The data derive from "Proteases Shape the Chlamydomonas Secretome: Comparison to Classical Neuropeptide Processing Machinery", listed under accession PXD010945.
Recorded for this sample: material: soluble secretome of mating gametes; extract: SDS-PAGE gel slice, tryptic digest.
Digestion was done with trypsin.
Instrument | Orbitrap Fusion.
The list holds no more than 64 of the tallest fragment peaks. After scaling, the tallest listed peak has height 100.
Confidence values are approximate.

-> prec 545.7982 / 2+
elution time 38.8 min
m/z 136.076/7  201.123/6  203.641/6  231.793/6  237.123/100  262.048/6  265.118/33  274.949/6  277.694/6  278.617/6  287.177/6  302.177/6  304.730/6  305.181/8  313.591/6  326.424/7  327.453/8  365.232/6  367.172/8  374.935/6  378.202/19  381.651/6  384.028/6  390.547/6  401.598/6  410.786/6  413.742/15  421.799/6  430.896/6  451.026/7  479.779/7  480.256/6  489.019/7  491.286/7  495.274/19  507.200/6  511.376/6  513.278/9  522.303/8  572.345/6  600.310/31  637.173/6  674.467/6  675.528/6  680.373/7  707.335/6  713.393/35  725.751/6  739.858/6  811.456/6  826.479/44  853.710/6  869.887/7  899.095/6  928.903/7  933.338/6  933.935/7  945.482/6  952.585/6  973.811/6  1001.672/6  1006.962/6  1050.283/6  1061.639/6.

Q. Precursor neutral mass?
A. (m/z − 1.00728) × 2 = 1089.582 Da.

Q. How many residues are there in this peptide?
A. Its length is 10 residues.

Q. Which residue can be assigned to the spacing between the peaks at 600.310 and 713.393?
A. A difference of 113.083 is observed; it matches leucine or isoleucine (L/I), residue mass 113.084.

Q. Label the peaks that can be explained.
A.
mz,ion
305.181,y_3 +ASK
513.278,y_5 +HA
600.310,y_6 +S
713.393,y_7 +L
826.479,y_8 +L
413.742,y_8^2
495.274,y_9^2 +Y
265.118,b_2 +TY
378.202,b_3 +L
491.286,b_4 +L
237.123,a_2
201.123,int(LS)
367.172,int(SHAA)
136.076,imm(Y)

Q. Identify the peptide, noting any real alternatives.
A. TYLLSHAASK
Conf.: almost certain, 99%
Close rivals: none close

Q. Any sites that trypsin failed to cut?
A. No site was missed.

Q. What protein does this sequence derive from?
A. Inosine triphosphate pyrophosphatase (CHLRE_02g095089v5, A8JEL2), residues 185 to 194.

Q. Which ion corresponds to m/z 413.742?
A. The peak at m/z 413.742 is assigned to y_8^2, which represents the last 8 residues (LLSHAASK), charge 2+.

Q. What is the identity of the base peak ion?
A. The signal at m/z 237.123 corresponds to a_2, namely the first 2 residues (TY), charge 1+, minus CO.